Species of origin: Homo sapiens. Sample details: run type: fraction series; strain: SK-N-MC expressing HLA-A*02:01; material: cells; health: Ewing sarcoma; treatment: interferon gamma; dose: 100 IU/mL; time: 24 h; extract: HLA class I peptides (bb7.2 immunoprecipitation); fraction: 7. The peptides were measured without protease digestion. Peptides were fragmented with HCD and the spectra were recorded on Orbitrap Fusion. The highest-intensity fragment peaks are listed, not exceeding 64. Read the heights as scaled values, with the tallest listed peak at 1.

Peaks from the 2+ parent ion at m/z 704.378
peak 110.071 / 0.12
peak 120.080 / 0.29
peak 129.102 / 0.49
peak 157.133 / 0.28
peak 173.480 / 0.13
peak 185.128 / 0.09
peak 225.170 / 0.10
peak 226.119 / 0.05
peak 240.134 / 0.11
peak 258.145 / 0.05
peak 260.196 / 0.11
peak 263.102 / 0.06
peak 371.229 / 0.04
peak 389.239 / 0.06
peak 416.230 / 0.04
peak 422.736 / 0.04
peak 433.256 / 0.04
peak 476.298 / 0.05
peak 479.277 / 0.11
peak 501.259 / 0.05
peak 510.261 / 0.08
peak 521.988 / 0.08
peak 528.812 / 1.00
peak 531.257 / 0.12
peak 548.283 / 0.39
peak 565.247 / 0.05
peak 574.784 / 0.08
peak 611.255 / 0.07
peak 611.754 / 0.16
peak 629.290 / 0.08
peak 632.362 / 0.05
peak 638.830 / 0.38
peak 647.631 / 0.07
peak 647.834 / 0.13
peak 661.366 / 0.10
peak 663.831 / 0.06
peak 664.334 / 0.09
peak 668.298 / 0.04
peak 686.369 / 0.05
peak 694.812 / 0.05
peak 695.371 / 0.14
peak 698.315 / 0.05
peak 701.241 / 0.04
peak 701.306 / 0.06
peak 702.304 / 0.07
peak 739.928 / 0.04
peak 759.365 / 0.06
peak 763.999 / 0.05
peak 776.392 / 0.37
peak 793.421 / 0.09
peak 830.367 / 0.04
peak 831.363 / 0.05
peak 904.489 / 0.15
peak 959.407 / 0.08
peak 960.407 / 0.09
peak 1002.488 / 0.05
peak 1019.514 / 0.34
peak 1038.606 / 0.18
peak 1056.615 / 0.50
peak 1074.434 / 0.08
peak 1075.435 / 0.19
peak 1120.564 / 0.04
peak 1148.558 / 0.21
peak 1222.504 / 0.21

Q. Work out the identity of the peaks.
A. {"260.20": "y2", "371.23": "y3-H2O", "389.24": "y3", "416.23": "b3-NH3", "433.26": "b3", "501.26": "b8-H2O 2+", "510.26": "b8 2+", "531.26": "b4-NH3", "548.28": "b4", "574.78": "b9 2+", "632.36": "y5", "638.83": "b10 2+", "661.37": "b5", "695.37": "precursor-H2O 2+", "759.37": "b6-NH3", "776.39": "b6", "904.49": "b7", "1002.49": "b8-NH3", "1019.51": "b8", "1120.56": "a9", "1148.56": "b9"}

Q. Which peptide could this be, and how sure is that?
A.
1. RLYDLDKDEKI - 0.99

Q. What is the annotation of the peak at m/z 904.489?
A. The m/z 904.489 peak is b7, meaning the first 7 residues (RLYDLDK), charge 1+.

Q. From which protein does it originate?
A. Calcineurin B homologous protein 1 (CHP1, Q99653), residues 120 to 130.

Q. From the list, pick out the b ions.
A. b3, b4, b5, b6, b7, b8, b9 and b10.

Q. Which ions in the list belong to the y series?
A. y2, y3 and y5.